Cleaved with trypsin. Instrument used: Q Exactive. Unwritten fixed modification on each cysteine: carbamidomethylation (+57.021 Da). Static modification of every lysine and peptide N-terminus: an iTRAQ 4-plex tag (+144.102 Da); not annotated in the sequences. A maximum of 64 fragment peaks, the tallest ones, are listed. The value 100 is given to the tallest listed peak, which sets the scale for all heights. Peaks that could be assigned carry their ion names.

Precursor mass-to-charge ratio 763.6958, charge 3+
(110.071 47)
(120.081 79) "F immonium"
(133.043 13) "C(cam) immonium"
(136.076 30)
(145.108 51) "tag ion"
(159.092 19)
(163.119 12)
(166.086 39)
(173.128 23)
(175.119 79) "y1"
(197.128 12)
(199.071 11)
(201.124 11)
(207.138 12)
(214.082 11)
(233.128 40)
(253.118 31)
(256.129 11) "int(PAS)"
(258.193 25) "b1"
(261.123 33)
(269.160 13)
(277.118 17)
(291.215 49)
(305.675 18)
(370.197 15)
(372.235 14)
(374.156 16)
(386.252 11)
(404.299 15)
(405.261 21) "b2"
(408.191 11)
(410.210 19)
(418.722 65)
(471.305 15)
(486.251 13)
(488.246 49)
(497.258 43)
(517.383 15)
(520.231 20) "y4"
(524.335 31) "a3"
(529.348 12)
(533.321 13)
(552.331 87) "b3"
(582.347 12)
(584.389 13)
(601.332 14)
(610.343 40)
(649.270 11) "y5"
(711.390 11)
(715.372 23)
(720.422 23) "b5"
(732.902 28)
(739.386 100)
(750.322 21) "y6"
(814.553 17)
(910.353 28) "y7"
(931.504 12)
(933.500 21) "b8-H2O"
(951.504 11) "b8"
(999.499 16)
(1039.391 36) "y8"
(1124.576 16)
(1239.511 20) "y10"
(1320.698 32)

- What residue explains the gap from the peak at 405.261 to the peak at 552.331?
  The step is 147.070; phenylalanine (F) has residue mass 147.068 and matches it.

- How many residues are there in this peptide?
  Residues: 19.

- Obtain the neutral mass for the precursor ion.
  First m/z − 1.00728, then × 3: 2288.066 Da.

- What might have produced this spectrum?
  LFFPASGSVSIECTECGQR
Probability correct: 99%

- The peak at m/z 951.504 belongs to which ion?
  At m/z 951.504: b8, corresponding to the first 8 residues (LFFPASGS), charge 1+.

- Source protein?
  Deubiquitinating protein VCPIP1 (Vcpip1, Q8CDG3), residues 57 to 75.

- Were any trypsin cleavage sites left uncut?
  Missed cleavages: none.